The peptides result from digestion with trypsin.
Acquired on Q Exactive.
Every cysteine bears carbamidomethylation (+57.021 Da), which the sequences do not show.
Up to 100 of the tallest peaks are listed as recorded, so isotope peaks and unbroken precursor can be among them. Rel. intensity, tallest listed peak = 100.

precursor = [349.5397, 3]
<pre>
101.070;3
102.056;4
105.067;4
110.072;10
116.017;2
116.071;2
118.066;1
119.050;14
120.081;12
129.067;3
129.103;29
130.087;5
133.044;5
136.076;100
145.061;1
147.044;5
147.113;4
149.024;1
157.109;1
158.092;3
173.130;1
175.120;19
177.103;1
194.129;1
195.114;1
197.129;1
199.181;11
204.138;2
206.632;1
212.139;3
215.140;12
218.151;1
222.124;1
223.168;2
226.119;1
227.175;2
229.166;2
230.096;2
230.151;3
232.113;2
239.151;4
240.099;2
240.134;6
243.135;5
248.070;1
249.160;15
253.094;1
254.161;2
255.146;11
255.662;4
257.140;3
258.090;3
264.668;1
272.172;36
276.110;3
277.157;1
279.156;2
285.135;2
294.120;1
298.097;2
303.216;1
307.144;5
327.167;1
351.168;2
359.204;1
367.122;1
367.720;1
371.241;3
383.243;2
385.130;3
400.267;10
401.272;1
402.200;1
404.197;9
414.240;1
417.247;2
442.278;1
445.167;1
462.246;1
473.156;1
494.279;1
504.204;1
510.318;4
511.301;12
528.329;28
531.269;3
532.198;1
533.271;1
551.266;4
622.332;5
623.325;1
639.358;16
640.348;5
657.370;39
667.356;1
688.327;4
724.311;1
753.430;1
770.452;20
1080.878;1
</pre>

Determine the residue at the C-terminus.
Arginine, i.e. R.

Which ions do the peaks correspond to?
136.076 -> Imm-Y | 657.370 -> y5 | 272.172 -> y2 | 528.329 -> y4 | 770.452 -> y6 | 175.120 -> y1 | 639.358 -> y5-H2O | 249.160 -> a2 | 511.301 -> y4-NH3 | 215.140 -> int LE-CO | 199.181 -> int IL-CO | 255.146 -> y2-NH3 | 400.267 -> y3 | 243.135 -> int LE | 640.348 -> y5-NH3 | 102.056 -> Imm-E | 510.318 -> y4-H2O | 101.070 -> Imm-Q | 158.092 -> y1-NH3 | 227.175 -> int IL | 254.161 -> y2-H2O | 383.243 -> y3-NH3 | 277.157 -> b2 | 157.109 -> y1-H2O | 264.668 -> y4^2 | 753.430 -> y6-NH3 | 442.278 -> y7^2 | 401.272 -> y3+i

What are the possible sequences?
1) YILEQKPR, 99%

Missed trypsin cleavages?
No.